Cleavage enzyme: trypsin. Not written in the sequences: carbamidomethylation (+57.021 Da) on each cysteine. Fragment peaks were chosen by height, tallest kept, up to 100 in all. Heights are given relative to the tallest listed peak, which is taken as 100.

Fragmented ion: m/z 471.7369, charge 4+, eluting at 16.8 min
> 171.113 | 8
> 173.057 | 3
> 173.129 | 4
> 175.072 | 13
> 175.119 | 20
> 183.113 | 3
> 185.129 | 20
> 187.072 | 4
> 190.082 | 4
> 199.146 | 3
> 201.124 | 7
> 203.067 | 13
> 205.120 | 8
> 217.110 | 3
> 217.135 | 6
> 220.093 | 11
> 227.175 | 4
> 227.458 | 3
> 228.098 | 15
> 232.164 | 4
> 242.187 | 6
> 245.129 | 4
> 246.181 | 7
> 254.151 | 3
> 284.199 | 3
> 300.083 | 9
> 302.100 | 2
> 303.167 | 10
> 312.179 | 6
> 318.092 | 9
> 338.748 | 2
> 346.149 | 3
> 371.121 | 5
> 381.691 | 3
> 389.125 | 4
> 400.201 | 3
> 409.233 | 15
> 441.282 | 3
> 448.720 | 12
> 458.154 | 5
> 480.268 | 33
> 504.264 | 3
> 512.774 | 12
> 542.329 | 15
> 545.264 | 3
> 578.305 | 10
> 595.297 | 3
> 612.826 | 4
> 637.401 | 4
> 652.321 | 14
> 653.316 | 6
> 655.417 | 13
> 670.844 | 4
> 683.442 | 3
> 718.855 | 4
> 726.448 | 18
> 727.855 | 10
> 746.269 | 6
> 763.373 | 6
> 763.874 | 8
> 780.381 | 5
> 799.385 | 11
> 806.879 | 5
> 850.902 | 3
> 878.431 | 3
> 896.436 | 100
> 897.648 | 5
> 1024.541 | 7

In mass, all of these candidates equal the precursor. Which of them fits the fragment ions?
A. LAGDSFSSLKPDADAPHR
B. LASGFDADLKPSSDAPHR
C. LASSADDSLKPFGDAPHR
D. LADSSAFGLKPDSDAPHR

Choice C (LASSADDSLKPFGDAPHR). Per candidate, the matched b and y ions number 8 for A, 8 for B, 19 for C and 8 for D.

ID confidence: 0.99
Explained peaks:
int. GD 173.057
int. SL-CO 173.129
int. SS 175.072
y1+ 175.119
int. SL-H2O 183.113
b2+ 185.129
int. AD 187.072
int. SL 201.124
int. DS 203.067
y3++ 205.120
int. PF-CO 217.135
int. LK 242.187
int. PF 245.129
b3-H2O+ 254.151
int. DDS-H2O 300.083
int. ADD 302.100
y2+ 312.179
int. DDS 318.092
y7++ 400.201
y3+ 409.233
y8++ 448.720
y4+ 480.268
y9-NH3++ 504.264
y9++ 512.774
b6+ 545.264
y5+ 595.297
y11++ 612.826
y6+ 652.321
y13-H2O++ 718.855
y13++ 727.855
y14++ 763.373
y14++ isotope 763.874
y7+ 799.385
y15++ 806.879
y8-H2O+ 878.431
y8+ 896.436
y9+ 1024.541